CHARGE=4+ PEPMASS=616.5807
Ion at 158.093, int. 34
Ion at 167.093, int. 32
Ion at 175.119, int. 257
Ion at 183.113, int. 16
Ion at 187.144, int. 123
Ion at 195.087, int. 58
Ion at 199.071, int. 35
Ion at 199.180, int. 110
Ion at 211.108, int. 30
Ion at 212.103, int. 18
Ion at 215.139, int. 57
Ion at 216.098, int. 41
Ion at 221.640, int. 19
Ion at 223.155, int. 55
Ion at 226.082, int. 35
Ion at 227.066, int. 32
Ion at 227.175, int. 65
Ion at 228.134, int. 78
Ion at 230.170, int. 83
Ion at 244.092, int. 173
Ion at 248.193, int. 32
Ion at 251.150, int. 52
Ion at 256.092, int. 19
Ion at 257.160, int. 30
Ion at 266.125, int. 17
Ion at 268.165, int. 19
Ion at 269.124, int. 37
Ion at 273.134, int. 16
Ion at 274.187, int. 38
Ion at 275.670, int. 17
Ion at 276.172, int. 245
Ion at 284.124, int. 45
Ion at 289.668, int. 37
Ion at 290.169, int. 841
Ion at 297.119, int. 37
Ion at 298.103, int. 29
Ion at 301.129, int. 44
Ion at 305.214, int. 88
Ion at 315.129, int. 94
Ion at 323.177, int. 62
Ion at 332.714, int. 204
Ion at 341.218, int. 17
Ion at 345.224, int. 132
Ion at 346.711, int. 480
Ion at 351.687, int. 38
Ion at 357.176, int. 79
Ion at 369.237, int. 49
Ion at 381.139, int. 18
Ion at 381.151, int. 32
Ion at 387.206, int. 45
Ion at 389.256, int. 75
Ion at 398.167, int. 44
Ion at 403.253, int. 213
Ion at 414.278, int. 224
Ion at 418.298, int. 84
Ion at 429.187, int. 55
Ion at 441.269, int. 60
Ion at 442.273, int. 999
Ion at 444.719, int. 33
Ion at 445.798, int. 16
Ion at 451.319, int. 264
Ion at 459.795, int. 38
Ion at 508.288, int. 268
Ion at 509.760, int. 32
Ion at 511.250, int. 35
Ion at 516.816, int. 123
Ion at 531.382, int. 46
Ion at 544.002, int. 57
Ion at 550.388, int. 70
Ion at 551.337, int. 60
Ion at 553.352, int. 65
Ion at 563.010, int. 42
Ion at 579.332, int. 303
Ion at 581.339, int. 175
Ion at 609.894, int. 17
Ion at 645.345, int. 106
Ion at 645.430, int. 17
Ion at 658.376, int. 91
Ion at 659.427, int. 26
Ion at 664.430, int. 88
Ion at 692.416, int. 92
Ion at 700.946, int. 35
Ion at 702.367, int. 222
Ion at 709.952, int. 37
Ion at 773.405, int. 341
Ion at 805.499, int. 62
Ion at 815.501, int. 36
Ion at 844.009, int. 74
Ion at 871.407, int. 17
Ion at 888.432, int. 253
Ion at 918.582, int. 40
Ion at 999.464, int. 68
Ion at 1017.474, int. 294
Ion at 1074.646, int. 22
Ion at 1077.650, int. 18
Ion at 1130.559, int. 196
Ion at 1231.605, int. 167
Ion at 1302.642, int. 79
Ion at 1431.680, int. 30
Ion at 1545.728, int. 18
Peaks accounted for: 158.093 [y1-NH3], 167.093 [int(GH-CO)], 175.119 [y1], 187.144 [int(TL-CO)], 195.087 [int(GH)], 199.180 [int(LI-CO)], 215.139 [int(TL)], 216.098 [int(NE-CO)], 221.640 [b1++], 223.155 [int(HL-CO)], 226.082 [int(NE-H2O)], 227.175 [int(LI)], 228.134 [int(IN)], 244.092 [int(NE)], 251.150 [int(HL)], 257.160 [y2-NH3], 266.125 [int(AGH)], 273.134 [int(HY-CO)], 274.187 [y2], 290.169 [b2++], 297.119 [int(NEA-H2O)], 301.129 [int(HY)], 305.214 [cleaved tag], 315.129 [int(NEA)], 323.177 [y5++], 341.218 [int(IIN)], 345.224 [y3], 346.711 [b3++], 351.687 [y6++], 357.176 [int(INE)], 381.151 [int(DAGH)], 387.206 [y7++], 403.253 [b4++], 414.278 [a1], 429.187 [int(AGHY)], 442.273 [b1], 444.719 [y8++], 459.795 [b5++], 508.288 [y4], 516.816 [b6++], 551.337 [a2], 579.332 [b2], 581.339 [b7++], 645.345 [y5], 658.376 [b9-H2O++], 692.416 [b3], 702.367 [y6], 773.405 [y7], 805.499 [b4], 871.407 [y8-NH3], 888.432 [y8], 918.582 [b5], 999.464 [y9-H2O], 1017.474 [y9], 1130.559 [y10], 1231.605 [y11], 1302.642 [y12], 1431.680 [y13], 1545.728 [y14]
Best candidate: [TMTpro]-HHLIINEATLEDAGHYAVR [high, 99%]
Modifications: a TMTpro tag on the N-terminus
Calculated monoisotopic mass: 2462.2991 Da
Mass error: -2.2 ppm
Bond coverage: 18 of 18
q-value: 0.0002
Taxon: Mus musculus
Observed mass: 2462.294 Da
Order not fixed by the main ion series: none

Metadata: organism=Mus musculus. Conditions of this sample: strain: C57BL/6J; material: embryonic heart ventricle; time: embryonic day 15.5; multiplexed genotypes: wild type and homozygous Actn2 p.Met228Thr (6 each). The protease here was trypsin. Acquisition instrument: Q Exactive HF.